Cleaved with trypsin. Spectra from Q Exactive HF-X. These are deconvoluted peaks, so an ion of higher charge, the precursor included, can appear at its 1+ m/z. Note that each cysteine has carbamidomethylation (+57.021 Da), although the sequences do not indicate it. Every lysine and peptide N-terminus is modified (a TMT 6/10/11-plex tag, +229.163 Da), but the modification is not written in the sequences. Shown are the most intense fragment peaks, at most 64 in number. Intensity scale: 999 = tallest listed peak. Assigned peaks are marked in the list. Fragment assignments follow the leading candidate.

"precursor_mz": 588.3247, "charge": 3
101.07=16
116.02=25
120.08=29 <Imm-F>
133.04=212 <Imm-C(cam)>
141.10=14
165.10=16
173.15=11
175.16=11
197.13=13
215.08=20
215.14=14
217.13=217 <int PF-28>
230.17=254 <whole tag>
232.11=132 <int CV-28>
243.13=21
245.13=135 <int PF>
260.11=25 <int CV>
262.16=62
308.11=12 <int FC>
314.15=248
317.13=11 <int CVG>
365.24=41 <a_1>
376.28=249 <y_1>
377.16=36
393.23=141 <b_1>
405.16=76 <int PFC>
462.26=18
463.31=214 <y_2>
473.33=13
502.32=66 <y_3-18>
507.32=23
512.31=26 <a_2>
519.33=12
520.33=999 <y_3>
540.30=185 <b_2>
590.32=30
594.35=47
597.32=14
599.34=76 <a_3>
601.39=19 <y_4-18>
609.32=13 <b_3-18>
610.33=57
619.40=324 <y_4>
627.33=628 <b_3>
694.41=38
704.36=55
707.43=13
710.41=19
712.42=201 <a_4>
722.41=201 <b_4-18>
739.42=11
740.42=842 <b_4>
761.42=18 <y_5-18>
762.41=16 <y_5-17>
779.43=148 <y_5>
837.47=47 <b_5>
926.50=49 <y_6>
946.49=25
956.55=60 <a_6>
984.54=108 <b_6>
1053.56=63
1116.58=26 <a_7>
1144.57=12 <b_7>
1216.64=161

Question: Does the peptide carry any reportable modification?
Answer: Nope.

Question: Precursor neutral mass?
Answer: 1761.952 Da, i.e. (m/z − 1.00728) × 3.

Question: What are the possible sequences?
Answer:
#1 YFSLPFCVGSK: 99%

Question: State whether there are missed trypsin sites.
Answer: Missed sites: 0.

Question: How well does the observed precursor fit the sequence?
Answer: Error -0.4 ppm vs. calculated m/z 588.3249.

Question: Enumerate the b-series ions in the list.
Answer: b1, b2, b3, b4, b5, b6 and b7.

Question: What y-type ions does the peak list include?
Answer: y1, y2, y3, y4, y5 and y6.